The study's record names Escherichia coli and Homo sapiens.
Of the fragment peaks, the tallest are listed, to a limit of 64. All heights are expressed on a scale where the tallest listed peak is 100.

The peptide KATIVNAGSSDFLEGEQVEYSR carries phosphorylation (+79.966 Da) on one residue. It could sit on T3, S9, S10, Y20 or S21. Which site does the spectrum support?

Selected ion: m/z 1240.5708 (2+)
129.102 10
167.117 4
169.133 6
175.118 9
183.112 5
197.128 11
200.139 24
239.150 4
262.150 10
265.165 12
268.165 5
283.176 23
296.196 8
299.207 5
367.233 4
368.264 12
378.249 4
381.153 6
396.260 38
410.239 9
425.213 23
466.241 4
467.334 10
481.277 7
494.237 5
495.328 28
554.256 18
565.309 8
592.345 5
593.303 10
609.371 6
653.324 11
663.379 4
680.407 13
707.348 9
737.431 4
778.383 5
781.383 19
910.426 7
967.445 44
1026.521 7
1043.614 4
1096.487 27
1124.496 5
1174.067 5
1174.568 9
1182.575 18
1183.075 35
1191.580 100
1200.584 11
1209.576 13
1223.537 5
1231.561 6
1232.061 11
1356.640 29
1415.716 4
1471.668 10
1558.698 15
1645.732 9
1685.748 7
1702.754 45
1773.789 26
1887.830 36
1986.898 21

Looking at y15 at 1702.754, y16 at 1773.789 and y17 at 1887.830, the match is with T3, not with S9. Evidence: y15 at 1702.754, y16 at 1773.789 and y17 at 1887.830. Fits T3. Does not fit S10. Judged by y8 at 967.445, y15 at 1702.754 and y17 at 1887.830, the fit is to T3 and not to Y20. The peptide is KAT(+79.97)IVNAGSSDFLEGEQVEYSR, with the modification on T3.

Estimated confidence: near certain, 99%
Fragment matches:
m/z 175.118: y1
m/z 262.150: y2
m/z 425.213: y3
m/z 554.256: y4
m/z 653.324: y5
m/z 781.383: y6
m/z 910.426: y7
m/z 967.445: y8
m/z 1096.487: y9
m/z 1209.576: y10
m/z 1356.640: y11
m/z 1471.668: y12
m/z 1558.698: y13
m/z 1645.732: y14
m/z 1702.754: y15
m/z 1773.789: y16
m/z 1887.830: y17
m/z 1986.898: y18
m/z 200.139: b2
m/z 381.153: b3
m/z 494.237: b4
m/z 593.303: b5
m/z 707.348: b6
m/z 778.383: b7
m/z 1124.496: b11
m/z 183.112: b2-NH3
m/z 283.176: b3-H3PO4
m/z 396.260: b4-H3PO4
m/z 495.328: b5-H3PO4
m/z 609.371: b6-H3PO4
m/z 680.407: b7-H3PO4
m/z 737.431: b8-H3PO4
m/z 1026.521: b11-H3PO4
m/z 1415.716: b14-H3PO4
m/z 466.241: a4
m/z 565.309: a5
m/z 1191.580: precursor-H3PO4++
m/z 1231.561: precursor-H2O++
m/z 1232.061: precursor-NH3++